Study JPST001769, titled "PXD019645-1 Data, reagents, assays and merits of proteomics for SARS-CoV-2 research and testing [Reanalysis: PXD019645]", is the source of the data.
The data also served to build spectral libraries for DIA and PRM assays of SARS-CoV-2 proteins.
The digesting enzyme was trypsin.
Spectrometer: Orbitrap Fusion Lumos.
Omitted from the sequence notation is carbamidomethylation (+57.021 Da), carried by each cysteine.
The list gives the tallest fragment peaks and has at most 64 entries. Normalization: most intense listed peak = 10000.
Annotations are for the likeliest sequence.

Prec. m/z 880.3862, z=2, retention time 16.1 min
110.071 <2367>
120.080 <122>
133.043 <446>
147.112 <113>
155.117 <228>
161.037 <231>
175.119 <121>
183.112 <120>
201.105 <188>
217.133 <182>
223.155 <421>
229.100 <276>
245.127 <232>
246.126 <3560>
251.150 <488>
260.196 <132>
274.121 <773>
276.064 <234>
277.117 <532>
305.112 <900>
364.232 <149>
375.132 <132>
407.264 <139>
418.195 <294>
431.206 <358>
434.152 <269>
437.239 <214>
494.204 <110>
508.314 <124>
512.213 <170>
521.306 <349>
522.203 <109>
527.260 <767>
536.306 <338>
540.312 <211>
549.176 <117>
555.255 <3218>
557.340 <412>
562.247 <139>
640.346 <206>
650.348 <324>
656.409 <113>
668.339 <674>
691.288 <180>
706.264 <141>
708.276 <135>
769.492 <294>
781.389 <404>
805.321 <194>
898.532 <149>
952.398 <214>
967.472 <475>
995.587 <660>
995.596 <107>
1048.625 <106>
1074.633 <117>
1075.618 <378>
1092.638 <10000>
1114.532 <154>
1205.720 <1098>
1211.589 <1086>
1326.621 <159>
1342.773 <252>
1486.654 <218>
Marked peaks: 246.13 [a2]; 1211.59 [y9]; 274.12 [b2]; 967.47 [y7]; 133.04 [a1]; 781.39 [y6]; 431.21 [int PFW]; 521.31 [y4]; 650.35 [y5]; 434.15 [b3]; 1486.65 [y11]; 691.29 [int PFWME]; 1326.62 [y10]; 1114.53 [y8]; 562.25 [int PFWM]; 407.26 [y3]; 375.13 [int MEN]; 260.20 [y2]; 120.08 [immonium F]; 549.18 [b4]; 147.11 [y1]; 522.20 [int MENF]
ID: CICDPFWMENFIK (confidence 99%)
Monoisotopic mass: 1758.7568 Da
Share of listed intensity explained: 26%
Bond coverage: 11 of 12
Order not shown by the fragments: C1-I2